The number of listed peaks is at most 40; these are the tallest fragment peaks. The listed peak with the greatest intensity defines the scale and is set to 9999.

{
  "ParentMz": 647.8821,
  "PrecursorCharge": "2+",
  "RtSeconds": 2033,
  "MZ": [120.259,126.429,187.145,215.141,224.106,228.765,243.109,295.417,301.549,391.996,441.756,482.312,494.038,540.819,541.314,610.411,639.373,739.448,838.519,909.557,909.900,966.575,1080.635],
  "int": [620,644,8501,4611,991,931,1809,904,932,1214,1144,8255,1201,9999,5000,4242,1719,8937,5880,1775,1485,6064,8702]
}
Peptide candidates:
  TLNGAVEKPRPL (99%)
Modified residues: none | Theoretical neutral mass: 1293.7405 Da | Precursor error: +7.1 ppm | Backbone bonds with an ion: 7 of 11 | Protein match: PHD finger protein 20 (PHF20, Q9BVI0) | Organism: Homo sapiens | Neutral mass: 1293.750 Da
Peak identities:
187.145 → a(2)
215.141 → b(2)
243.109 → int. NGA
482.312 → y(4)
540.819 → y(10)++
610.411 → y(5)
639.373 → precursor-NH3++
739.448 → y(6)
838.519 → y(7)
909.557 → y(8)
966.575 → y(9)
1080.635 → y(10)

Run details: Organism: Homo sapiens. Fragmentation by HCD.